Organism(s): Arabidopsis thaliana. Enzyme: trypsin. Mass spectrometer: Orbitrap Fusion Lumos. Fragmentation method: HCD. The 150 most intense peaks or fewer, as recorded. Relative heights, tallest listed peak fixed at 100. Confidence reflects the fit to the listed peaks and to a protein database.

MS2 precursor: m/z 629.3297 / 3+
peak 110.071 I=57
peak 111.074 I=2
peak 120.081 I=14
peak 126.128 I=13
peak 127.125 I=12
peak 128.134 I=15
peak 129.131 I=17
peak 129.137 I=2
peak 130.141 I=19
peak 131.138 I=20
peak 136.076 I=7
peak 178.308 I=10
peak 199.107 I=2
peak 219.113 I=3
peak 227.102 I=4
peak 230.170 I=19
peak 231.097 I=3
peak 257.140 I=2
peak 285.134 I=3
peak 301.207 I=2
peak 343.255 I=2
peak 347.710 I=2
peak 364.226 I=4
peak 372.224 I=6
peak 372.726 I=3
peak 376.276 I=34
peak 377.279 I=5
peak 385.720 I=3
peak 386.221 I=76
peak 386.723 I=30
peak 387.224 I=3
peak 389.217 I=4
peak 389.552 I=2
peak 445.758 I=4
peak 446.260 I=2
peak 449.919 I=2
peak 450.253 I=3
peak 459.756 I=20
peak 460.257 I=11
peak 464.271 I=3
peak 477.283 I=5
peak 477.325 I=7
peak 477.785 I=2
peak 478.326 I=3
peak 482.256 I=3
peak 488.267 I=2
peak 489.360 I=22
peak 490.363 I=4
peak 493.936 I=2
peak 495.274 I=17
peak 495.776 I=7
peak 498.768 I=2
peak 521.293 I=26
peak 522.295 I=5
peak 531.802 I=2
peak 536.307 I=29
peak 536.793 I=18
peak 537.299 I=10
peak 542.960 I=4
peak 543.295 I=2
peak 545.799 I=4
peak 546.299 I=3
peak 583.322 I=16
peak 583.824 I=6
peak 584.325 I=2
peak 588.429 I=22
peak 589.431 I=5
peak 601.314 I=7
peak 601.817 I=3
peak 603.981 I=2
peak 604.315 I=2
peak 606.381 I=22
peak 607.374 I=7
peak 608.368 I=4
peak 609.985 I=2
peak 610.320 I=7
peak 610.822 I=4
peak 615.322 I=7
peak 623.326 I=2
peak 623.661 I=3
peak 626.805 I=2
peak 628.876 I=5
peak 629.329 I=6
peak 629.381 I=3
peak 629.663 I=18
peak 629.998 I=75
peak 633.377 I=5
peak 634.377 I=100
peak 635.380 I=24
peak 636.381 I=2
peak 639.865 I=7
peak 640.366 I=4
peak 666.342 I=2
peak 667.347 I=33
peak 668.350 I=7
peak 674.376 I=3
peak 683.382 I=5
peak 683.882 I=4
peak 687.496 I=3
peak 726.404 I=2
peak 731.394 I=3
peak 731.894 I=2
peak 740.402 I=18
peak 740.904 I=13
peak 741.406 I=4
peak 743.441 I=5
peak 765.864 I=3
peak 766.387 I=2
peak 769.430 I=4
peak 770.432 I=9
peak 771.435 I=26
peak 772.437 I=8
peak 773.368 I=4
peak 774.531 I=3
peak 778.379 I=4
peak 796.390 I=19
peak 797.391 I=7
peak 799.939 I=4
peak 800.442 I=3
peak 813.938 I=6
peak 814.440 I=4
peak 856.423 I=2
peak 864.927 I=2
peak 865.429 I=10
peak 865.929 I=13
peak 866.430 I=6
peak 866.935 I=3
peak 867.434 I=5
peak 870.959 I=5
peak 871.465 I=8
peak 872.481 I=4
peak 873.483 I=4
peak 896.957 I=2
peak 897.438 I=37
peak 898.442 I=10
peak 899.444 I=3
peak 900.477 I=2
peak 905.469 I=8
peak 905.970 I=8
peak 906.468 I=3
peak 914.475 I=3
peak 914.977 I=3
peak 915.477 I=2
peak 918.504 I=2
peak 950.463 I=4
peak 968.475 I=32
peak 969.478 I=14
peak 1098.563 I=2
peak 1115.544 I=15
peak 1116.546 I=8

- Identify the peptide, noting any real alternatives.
    [TMT6plex]-AYGIHFATEMC[Carbamidomethyl]K[TMT6plex]	firm, 99%

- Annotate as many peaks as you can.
  110.071 = imm(H), 111.074 = imm(H) iso1, 120.081 = imm(F), 126.128 = reporter, 127.125 = reporter, 128.134 = reporter, 129.131 = reporter, 129.137 = reporter, 130.141 = reporter, 131.138 = reporter, 136.076 = imm(Y), 219.113 = FA internal, 230.170 = whole tag, 231.097 = TE internal, 257.140 = HF-CO internal, 285.134 = HF internal, 301.207 = b1, 376.276 = y1, 377.279 = y1 iso1, 386.221 = b5++, 386.723 = b5++ iso1, 387.224 = b5++ iso2, 459.756 = b6++, 460.257 = b6++ iso1, 464.271 = b2, 495.274 = b7++, 495.776 = b7++ iso1, 521.293 = b3, 522.295 = b3 iso1, 536.307 = y2, 536.793 = b8-H2O++, 537.299 = b8-H2O++ iso1, 545.799 = b8++, 546.299 = b8++ iso1, 601.314 = b9-H2O++, 601.817 = b9-H2O++ iso1, 606.381 = a4, 610.320 = b9++, 610.822 = b9++ iso1, 623.326 = parent-H2O+++, 623.661 = parent-H2O+++ iso1, 626.805 = y8++, 629.329 = parent+++, 634.377 = b4, 635.380 = b4 iso1, 636.381 = b4 iso2, 667.347 = y3, 668.350 = y3 iso1, 743.441 = a5, 771.435 = b5, 772.437 = b5 iso1, 778.379 = y4-H2O, 796.390 = y4, 797.391 = y4 iso1, 897.438 = y5, 898.442 = y5 iso1, 899.444 = y5 iso2, 918.504 = b6, 950.463 = y6-H2O, 968.475 = y6, 969.478 = y6 iso1, 1115.544 = y7, 1116.546 = y7 iso1

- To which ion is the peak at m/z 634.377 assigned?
  At m/z 634.377: b4, corresponding to the first 4 residues (AYGI), charge 1+.